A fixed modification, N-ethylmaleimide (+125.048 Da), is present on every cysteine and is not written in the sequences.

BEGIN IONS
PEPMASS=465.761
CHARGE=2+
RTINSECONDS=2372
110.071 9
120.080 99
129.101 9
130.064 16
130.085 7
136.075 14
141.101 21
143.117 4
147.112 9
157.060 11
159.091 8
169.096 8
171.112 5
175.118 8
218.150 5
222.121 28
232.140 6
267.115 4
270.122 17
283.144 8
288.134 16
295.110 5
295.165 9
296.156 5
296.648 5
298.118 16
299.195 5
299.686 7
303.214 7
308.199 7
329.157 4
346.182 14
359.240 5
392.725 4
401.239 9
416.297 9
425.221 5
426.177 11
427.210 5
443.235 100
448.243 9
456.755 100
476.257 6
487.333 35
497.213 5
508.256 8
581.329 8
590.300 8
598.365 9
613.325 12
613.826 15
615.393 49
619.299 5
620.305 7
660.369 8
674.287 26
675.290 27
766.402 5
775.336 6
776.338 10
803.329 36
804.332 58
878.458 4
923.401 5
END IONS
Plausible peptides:
* EWQALRK (confident)
Mods: none; Molecular formula: C42H67N13O11; Calculated mass: 929.5083 Da; Intensity explained: 32%; Precursor neutral mass: 929.507 Da; Cleavage: one end was not made by the enzyme
Annotated peaks: {"prec-H2O^2": 456.76, "y5": 615.39, "y4": 487.33, "b2-H2O": 298.12, "a2": 288.13, "b3-H2O": 426.18, "y1-H2O": 129.10, "y5-NH3": 598.37, "y3": 416.30, "y1": 147.11, "y6^2": 401.24, "imm(W)": 159.09, "y1-NH3": 130.09, "y5-NH3^2": 299.69, "y2": 303.21, "y5^2": 308.20, "b6-H2O": 766.40, "b4-H2O": 497.21, "y6-NH3^2": 392.73}

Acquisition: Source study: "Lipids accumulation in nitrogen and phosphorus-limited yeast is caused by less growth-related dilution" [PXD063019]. Organisms in this study: Yarrowia lipolytica and Rhodotorula toruloides. Sample conditions: strain: IFO0880; material: cells; method: label-free data-dependent acquisition, Orbitrap Fusion Lumos. Digestion: trypsin. The data were collected using HCD fragmentation.